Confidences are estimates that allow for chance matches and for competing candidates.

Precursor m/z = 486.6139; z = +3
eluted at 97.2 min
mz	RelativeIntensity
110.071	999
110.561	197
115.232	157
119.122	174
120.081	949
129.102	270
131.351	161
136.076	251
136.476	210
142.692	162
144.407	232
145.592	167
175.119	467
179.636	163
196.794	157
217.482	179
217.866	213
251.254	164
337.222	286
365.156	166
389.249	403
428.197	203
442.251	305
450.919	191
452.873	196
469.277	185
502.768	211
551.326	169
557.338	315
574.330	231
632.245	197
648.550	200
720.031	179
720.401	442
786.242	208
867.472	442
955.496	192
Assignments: y1 175.119, y3 389.249, y5 557.338, y6 720.401, y7 867.472, y8 2+ 502.768, y4-NH3 469.277, b3-H2O 337.222, b5-NH3 574.330, b8-NH3 955.496, H immonium 110.071, F immonium 120.081, Y immonium 136.076
Proposed sequence: QLLVHFYAPLTR
Confidence: 0.99
Competing matches: none found
Modified residues: none
Elemental formula: C70H108N18O16
Cleavages seen: 6 of 11
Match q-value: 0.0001
Protein match: Zgc:136472 (zgc:136472, A0A671XCP7)
Protein positions: 55-66
Protein's organism: Sparus aurata
Observed mass: 1456.820 Da

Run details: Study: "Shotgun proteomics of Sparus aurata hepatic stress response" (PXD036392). organism=Sparus aurata. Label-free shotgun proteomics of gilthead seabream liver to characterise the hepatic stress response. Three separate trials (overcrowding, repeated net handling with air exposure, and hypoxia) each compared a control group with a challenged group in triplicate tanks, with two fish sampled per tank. Sample details: material: liver; trial: overcrowding; time: 54 days. The proteins were cleaved with trypsin. Source instrument: Q Exactive.